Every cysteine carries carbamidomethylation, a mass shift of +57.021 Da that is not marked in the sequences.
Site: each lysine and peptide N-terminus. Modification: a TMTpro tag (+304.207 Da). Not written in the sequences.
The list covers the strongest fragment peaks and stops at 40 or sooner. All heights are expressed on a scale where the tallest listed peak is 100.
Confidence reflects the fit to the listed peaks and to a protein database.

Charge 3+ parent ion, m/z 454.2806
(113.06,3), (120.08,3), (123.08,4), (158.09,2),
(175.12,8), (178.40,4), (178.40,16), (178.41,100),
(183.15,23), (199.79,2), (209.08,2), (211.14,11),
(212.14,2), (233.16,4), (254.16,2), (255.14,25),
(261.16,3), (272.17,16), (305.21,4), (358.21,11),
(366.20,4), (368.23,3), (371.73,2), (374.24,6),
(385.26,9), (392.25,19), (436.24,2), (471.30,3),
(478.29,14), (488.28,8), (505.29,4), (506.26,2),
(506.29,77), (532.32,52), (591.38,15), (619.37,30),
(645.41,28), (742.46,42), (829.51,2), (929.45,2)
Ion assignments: 175.12 [y1 +R] | 272.17 [y2 +P] | 385.26 [y3 +L] | 532.32 [y4 +F] | 645.41 [y5 +I] | 742.46 [y6 +P] | 371.73 [y6(2+)] | 392.25 [b1 +S] | 506.29 [b2 +N] | 619.37 [b3 +L] | 829.51 [b5 +PI] | 158.09 [y1-NH3] | 254.16 [y2-H2O] | 255.14 [y2-NH3] | 368.23 [y3-NH3] | 488.28 [b2-H2O] | 478.29 [a2] | 591.38 [a3] | 183.15 [int. LP-CO] | 211.14 [int. LP] | 233.16 [int. IF-CO] | 261.16 [int. IF] | 358.21 [int. PIF] | 471.30 [int. LPIF] | 120.08 [Imm-F] | 305.21 [tag ion]
Suggested sequence: SNLPIFLPR
P(correct): 0.99
Elemental formula: C58[13C]7H106N14[15N]2O15
Calculated monoisotopic mass: 1359.8199 Da
Mass error: +0.0 ppm
Explained intensity: 73%
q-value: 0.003
Species: Homo sapiens
Precursor neutral mass: 1359.820 Da

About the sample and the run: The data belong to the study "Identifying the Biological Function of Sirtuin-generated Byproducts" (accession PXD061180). Biological source: Homo sapiens. Conditions of this sample: strain: HCT116; material: cell lysate; extract: soluble fraction after 48-58 °C heat gradient; multiplexed treatments: water control, O-acetyl-ADP-ribose, ADP-ribose, nicotinamide, NAD, AMP (1 mM each). Proteins were cut into peptides with trypsin. Run on Orbitrap Fusion Lumos, fragmented with HCD.